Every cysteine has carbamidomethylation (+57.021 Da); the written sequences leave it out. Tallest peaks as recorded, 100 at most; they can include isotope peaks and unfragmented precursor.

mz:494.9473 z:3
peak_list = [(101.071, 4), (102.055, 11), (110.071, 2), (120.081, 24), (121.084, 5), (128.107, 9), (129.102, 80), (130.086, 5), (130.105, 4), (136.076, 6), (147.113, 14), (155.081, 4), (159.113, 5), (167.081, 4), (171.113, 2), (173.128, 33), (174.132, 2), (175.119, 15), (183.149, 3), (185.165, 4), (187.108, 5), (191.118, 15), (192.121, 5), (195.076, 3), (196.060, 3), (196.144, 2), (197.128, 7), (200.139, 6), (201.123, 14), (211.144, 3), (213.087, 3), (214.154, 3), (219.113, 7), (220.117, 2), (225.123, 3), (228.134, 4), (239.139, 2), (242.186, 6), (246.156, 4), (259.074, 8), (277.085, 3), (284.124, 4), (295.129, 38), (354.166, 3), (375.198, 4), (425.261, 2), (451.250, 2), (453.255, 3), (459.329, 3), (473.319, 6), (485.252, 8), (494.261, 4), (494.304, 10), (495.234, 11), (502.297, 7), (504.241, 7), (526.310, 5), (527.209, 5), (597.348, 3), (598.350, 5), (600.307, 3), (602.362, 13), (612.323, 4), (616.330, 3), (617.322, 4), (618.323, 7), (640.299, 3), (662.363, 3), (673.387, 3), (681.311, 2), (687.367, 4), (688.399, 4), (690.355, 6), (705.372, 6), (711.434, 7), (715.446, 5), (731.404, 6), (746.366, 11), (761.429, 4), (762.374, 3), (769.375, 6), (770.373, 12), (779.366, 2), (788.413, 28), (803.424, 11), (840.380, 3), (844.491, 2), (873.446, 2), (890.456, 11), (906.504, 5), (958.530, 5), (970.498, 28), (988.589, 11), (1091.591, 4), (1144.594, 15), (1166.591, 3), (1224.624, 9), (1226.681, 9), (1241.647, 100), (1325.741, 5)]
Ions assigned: 175.119 y1 | 473.319 y4 | 602.362 y5 | 715.446 y6 | 844.491 y7 | 958.530 y8 | 1144.594 y10 | 1241.647 y11 | 242.186 b2 | 200.139 y3-NH3^2 | 1224.624 y11-NH3 | 612.323 y11-H2O^2 | 284.124 PGE internal | 527.209 PGENE internal | 102.055 imm. E
Shortlist:
  LKPGENEIEGLKR, 99%
Chemical formula: C64H111N19O21; Precursor mass error: -0.1 ppm; Explained intensity: 24%; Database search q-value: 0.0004

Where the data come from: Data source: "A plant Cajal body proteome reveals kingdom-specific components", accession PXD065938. The sample was obtained from Nicotiana benthamiana. The sample: material: leaf nuclear fractions and isolated Cajal bodies; extract: fluorescence-activated sorted nuclei and particles, crosslink reversed; method: label-free, Orbitrap Exploris 480, top20 HCD; pooled peak list. Digestion: trypsin. Multiply charged fragments may be listed at their singly charged m/z, since the data were charge-deconvoluted.